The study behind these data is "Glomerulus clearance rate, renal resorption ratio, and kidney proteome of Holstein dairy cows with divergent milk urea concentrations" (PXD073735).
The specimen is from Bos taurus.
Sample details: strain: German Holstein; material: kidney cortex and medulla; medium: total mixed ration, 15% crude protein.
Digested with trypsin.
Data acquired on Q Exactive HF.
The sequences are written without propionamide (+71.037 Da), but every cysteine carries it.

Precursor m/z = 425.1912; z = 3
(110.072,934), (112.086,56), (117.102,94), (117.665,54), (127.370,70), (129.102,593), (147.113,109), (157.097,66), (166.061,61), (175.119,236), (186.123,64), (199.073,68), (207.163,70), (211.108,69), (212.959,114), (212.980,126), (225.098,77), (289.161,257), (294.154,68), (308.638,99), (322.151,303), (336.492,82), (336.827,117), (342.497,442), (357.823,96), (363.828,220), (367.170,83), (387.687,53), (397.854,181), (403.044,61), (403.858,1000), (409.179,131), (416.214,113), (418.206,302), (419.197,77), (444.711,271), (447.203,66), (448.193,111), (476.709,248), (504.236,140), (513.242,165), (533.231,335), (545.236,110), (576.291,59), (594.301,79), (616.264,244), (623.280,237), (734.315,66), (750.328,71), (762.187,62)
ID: [Formyl]-GVHSGKM[Oxidation]DENR [highly likely, 90%]
Modifications: formylation on the N-terminus and oxidation on M7
Molecular formula: C49H80N18O20S
Explained intensity: 59%
Cleavages seen: 8 of 10
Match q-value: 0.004
Taxon: Bos taurus
Measured neutral mass: 1272.552 Da
Explained peaks:
403.86,prec-CH4SO^3
110.07,immonium H
533.23,y4
322.15,b3
418.21,y3
444.71,y8-CH4SO^2
289.16,y2
476.71,y8^2
616.26,y5-CH4SO
175.12,y1
363.83,y9^3
513.24,y9-CH4SO^2
409.18,b4
448.19,b5-H2O
545.24,y9^2
594.30,b6
294.15,a3
157.10,a2
576.29,b6-H2O
112.09,immonium R-NH3